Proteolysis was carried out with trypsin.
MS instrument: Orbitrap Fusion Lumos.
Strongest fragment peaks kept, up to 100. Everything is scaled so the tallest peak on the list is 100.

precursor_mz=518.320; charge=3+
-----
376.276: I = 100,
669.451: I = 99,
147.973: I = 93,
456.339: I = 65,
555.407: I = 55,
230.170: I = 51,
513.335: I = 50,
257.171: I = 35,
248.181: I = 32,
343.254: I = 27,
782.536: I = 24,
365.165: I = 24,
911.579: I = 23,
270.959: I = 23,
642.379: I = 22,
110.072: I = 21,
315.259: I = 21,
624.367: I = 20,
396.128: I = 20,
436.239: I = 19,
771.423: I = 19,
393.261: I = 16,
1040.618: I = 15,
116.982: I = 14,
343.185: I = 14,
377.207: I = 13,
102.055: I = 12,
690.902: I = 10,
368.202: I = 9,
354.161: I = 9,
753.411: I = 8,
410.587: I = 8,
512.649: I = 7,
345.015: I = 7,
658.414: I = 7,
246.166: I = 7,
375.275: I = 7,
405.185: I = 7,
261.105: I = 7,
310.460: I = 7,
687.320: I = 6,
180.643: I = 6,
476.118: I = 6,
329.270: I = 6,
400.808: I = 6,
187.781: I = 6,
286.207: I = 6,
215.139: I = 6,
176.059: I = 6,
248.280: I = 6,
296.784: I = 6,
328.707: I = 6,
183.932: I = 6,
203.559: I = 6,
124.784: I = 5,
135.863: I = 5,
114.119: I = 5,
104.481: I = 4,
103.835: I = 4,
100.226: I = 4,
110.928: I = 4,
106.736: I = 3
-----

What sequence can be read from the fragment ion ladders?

The precursor sits at m/z 518.320 with charge 3+, so the neutral mass is 1551.938 Da.

Start at 19.018 (water plus a proton) and follow the y series from the C-terminus:
y1 376.276: +357.258 = K(+229.16)
y2 513.335: +137.059 = H
y3 642.379: +129.044 = E
y4 771.423: +129.044 = E
Mass difference, last y ion to MH+: 781.52 = residues not identified by this step

Reading from the N-terminal end, the b series starts at a proton (1.007):
b1 343.254: +342.247 = L/I with the terminal +229.16
b2 456.339: +113.085 = L/I
b3 555.407: +99.068 = V
b4 669.451: +114.044 = N
b5 782.536: +113.085 = L/I
b6 911.579: +129.043 = E
b7 1040.618: +129.039 = E
Interval from the last b ion to the full peptide (MH+ less H2O): 494.32 = a gap, perhaps H + K(+229.16)

The peptide comes out as [TMT6plex]-IIVNLEEHK[TMT6plex], calculated mass 1551.939 Da. The steps do not tell L from I, so the letters chosen there are not shown by the ladders.

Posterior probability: 0.99
Peak identities: y1 376.276, b4 669.451, b2 456.339, b3 555.407, whole tag 230.170, y2 513.335, y2(2+) 257.171, b1 343.254, b5 782.536, b6 911.579, y3 642.379, imm. H 110.072, a1 315.259, y3-H2O 624.367, y4 771.423, b7 1040.618, y4-H2O(2+) 377.207, imm. E 102.055, y4-H2O 753.411, parent-NH3(3+) 512.649